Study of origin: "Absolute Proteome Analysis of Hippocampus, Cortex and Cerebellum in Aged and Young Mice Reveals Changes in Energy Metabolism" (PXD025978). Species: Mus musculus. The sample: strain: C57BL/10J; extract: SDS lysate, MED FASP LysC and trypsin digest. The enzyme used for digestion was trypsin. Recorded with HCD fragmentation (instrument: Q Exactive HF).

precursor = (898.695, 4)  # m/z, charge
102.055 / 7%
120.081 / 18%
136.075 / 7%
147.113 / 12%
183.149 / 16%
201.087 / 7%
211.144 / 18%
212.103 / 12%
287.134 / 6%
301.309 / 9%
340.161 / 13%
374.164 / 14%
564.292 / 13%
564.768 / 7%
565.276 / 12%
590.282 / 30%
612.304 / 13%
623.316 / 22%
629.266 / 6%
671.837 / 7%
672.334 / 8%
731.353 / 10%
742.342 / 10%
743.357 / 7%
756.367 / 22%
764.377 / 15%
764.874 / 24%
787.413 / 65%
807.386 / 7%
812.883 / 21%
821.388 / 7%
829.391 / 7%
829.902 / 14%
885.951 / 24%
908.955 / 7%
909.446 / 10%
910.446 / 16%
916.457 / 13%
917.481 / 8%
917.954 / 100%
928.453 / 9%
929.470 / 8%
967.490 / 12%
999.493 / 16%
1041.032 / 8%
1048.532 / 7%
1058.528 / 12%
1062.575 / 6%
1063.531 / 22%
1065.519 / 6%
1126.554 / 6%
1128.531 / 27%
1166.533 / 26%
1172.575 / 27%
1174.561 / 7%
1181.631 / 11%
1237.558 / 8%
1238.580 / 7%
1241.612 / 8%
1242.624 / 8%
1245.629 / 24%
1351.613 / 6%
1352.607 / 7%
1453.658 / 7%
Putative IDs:
* SSSGMPIRIENPNQFVPLYTDPQEVLDM(ox)RNK (0.90)
PTMs: oxidation on M28
Chemical formula: C155H247N43O51S2
Monoisotopic mass: 3590.7498 Da
Backbone bonds with an ion: 11 of 30
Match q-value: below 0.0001
From protein: Beta-adducin (Add2, Q9QYB8)
Residues: 471-501
Species: Mus musculus
Observed mass: 3590.751 Da
Residues the ladder does not order: S1-E10, P12-Q14, P17-L18, T20-D21, P22-L26, M28-N30
Assigned peaks: {"102.055": "imm E", "120.081": "imm F", "136.075": "imm Y", "147.113": "y1", "183.149": "int PI-CO", "211.144": "int PI", "212.103": "int NP", "340.161": "y5++", "564.292": "y4", "590.282": "int PLYTD", "612.304": "y15+++", "623.316": "y10++", "731.353": "y12++", "756.367": "b14++", "812.883": "y13++", "821.388": "b15-NH3++", "829.902": "b15++", "885.951": "y15-CH4SO++", "908.955": "y15-H2O++", "909.446": "y15-NH3++", "917.954": "y15++", "967.490": "y16++", "1058.528": "b10", "1172.575": "b11", "1181.631": "y10-CH4SO", "1245.629": "y10"}
Likely co-fragmented peptide: AYHEQLSVAEITNACFEPANQMVK/3 at m/z 898.43, with b5 629.266, y7 787.413, y8 916.457, b8 928.453, b9 999.493, b10 1128.531, y10 1166.533, b11 1241.612, y12 1351.613